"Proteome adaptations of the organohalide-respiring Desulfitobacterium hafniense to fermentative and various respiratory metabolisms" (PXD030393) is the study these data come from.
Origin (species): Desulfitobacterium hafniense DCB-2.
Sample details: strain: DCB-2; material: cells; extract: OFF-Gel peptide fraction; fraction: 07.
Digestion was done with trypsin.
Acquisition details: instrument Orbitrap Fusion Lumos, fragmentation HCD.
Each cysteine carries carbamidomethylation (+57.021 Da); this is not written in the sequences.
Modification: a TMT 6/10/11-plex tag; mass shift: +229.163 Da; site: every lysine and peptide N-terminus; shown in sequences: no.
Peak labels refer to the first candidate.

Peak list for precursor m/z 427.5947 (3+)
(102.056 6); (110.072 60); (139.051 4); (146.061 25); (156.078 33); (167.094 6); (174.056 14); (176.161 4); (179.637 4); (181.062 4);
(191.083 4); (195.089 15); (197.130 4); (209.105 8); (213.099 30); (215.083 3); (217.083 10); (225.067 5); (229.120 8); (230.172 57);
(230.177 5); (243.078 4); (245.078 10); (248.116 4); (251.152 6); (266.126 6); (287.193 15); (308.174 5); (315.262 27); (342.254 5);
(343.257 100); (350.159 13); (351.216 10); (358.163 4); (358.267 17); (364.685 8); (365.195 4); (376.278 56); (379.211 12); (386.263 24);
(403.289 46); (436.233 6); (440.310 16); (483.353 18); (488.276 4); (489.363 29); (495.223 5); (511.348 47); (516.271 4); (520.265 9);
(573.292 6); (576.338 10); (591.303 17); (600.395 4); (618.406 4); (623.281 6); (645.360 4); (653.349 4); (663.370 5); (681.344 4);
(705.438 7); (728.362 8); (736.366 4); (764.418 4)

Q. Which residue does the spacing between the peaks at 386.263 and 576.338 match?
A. The gap amounts to 190.075; the matching residue is tryptophan (W) with oxidation to kynurenine at residue mass 190.074.

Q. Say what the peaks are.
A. 376.278 is y1; 489.363 is y2; 618.406 is y3; 705.438 is y4; 287.193 is b1; 386.263 is b2; 576.338 is b3; 663.370 is b4; 600.395 is y3-H2O; 645.360 is b4-H2O; 358.267 is a2; 102.056 is imm E; 230.172 is cleaved tag

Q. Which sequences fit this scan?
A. GVW(kyn)SELK
Confidence: fairly high, 90%

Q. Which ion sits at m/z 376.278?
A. The ion observed at m/z 376.278 is y1. It represents the last residue (K), charge 1+.